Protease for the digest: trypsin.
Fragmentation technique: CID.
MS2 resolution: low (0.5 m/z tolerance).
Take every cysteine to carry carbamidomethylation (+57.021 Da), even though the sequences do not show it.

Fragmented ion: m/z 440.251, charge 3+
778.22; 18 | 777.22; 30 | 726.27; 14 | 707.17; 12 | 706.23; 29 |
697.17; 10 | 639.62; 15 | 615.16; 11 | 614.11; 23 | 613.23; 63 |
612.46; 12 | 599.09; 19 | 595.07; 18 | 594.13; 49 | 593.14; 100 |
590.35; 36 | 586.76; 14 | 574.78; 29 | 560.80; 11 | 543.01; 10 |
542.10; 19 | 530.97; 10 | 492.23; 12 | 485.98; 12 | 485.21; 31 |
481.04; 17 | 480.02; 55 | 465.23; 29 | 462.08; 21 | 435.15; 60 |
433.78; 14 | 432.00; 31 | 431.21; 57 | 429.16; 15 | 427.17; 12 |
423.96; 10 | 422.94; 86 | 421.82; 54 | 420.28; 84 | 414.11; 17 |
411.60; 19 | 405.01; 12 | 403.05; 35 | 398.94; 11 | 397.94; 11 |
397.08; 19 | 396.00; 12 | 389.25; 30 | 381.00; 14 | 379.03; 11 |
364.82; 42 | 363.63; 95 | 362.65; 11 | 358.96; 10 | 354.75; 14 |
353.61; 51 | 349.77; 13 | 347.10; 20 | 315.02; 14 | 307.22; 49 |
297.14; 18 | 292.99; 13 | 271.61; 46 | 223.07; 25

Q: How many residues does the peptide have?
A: 13 residues.

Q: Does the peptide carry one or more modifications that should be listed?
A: No modification to report.

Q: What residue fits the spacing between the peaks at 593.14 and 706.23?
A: For a gap of 113.09, the match is leucine or isoleucine (L/I), with residue mass 113.08.

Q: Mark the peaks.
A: 480.02 (y4), 593.14 (y5), 297.14 (y5^2), 706.23 (y6), 353.61 (y6^2), 777.22 (y7), 389.25 (y7^2), 574.78 (y11^2), 414.11 (b5), 542.10 (b6), 271.61 (b6^2), 613.23 (b7), 307.22 (b7^2), 726.27 (b8), 363.63 (b8^2), 420.28 (b9^2), 586.76 (b12^2), 462.08 (y4-18), 396.00 (b5-18), 315.02 (a4), 481.04 (y4+i), 594.13 (y5+i), 614.11 (b7+i), 707.17 (y6+i), 778.22 (y7+i)

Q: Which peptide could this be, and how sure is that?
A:
* VAATAQALLDAFK (prob. 99%)

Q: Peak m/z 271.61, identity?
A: Assignment for m/z 271.61: b6^2, i.e. the first 6 residues (VAATAQ), charge 2+.

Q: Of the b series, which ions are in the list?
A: b5, b6, b7, b8, b9 and b12.

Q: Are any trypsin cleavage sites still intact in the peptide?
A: None.